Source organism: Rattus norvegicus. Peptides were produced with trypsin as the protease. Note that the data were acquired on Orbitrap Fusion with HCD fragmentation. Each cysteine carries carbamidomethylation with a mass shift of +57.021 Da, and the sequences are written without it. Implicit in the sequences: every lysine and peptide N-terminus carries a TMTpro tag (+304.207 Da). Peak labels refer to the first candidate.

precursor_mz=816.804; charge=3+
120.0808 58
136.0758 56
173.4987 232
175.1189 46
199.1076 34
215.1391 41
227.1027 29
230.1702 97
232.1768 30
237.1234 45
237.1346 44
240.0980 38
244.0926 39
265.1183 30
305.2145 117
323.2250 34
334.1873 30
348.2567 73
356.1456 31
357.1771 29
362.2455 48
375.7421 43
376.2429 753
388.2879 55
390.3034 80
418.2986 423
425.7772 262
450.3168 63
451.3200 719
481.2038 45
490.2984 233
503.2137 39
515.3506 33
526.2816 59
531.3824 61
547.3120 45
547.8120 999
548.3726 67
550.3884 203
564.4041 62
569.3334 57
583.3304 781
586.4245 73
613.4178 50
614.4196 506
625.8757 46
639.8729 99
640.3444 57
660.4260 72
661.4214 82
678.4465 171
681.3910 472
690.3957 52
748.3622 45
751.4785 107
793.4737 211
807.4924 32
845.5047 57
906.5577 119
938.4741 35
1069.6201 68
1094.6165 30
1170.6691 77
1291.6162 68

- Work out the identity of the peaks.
  451.3200 is y1 +K; 550.3884 is y2 +V; 678.4465 is y3 +Q; 793.4737 is y4 +D; 906.5577 is y5 +L; 1069.6201 is y6 +Y; 1170.6691 is y7 +T; 418.2986 is b1 +L; 515.3506 is b2 +P; 614.4196 is b3 +V; 751.4785 is b4 +H; 376.2429 is b4++; 425.7772 is b5++ +V; 490.2984 is b6++ +E; 1094.6165 is b7 +D; 547.8120 is b7++; 583.3304 is b8++ +A; 639.8729 is b9++ +L; 690.3957 is b10++ +T; 661.4214 is y3-NH3; 681.3910 is b10-H2O++; 390.3034 is a1; 586.4245 is a3; 215.1391 is internal LT; 237.1234 is internal TY-CO; 237.1346 is internal VH; 244.0926 is internal DQ; 265.1183 is internal TY; 334.1873 is internal PVH; 357.1771 is internal LDQ; 481.2038 is internal HVED; 136.0758 is imm(Y); 305.2145 is whole tag

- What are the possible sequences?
    LPVHVEDALTYLDQVK: 99%

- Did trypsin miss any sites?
  Missed cleavages: none.

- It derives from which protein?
  SIN3 transcription regulator family member B (Sin3b, A0ABK0LBX2), residues 414 to 429; the same sequence is also encoded elsewhere (other genes: 1).

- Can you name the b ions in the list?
  b1, b2, b3, b4, b5, b6, b7, b8, b9 and b10.

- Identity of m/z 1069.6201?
  That peak, m/z 1069.6201, is y6: the last 6 residues (YLDQVK), charge 1+.